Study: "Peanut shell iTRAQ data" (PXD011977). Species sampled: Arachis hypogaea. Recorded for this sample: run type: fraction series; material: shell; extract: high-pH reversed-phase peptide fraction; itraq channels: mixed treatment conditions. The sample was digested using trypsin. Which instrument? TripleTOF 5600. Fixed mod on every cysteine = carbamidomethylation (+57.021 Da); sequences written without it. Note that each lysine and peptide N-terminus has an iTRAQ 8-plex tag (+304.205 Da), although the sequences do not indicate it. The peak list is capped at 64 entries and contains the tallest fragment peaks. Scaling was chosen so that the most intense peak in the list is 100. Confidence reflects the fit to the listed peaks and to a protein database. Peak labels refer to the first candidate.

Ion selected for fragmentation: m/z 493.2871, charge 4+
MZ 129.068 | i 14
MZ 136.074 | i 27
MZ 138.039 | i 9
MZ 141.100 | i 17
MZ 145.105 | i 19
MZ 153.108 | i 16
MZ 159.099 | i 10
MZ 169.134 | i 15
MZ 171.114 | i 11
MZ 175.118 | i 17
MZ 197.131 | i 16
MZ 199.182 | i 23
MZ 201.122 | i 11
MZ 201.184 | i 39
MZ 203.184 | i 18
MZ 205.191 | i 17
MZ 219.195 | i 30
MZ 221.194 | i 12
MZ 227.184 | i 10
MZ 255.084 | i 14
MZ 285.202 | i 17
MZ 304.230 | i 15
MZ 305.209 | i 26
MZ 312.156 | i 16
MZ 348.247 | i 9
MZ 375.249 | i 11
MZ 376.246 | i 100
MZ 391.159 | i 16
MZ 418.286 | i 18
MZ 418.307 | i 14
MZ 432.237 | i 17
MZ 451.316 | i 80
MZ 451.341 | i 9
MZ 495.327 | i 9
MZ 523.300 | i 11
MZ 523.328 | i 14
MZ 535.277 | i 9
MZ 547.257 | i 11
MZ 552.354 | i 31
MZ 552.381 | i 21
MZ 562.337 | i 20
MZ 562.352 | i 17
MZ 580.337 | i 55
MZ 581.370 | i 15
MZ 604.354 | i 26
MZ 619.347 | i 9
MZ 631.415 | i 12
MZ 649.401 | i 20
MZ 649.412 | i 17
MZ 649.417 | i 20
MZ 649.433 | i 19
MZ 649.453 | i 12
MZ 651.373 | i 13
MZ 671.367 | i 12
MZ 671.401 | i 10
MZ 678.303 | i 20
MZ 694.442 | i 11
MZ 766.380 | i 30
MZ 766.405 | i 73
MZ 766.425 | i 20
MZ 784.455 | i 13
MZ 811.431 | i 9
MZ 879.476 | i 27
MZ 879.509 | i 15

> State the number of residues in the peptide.
Number of residues: 13.

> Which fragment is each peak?
* 305.209 = intact tag
* 376.246 = b1
* 391.159 = internal FGAD
* 451.316 = y1
* 495.327 = a2
* 523.328 = b2
* 552.354 = a3
* 562.337 = b3-18
* 580.337 = b3
* 631.415 = y3-18
* 649.417 = y3
* 651.373 = b4
* 766.405 = b5
* 879.476 = b6

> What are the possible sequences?
AFGADLILTDPTK - strong, 95%

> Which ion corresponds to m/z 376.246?
The peak at m/z 376.246 is the ion b1, which here means the first residue (A), charge 1+.

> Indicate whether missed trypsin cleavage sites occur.
No site was missed.

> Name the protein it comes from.
Cysteine synthase (Ahy_B04g072149, A0A444ZMJ6), residues 166 to 178 (shared; other genes: 1).

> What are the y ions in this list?
y1 and y3.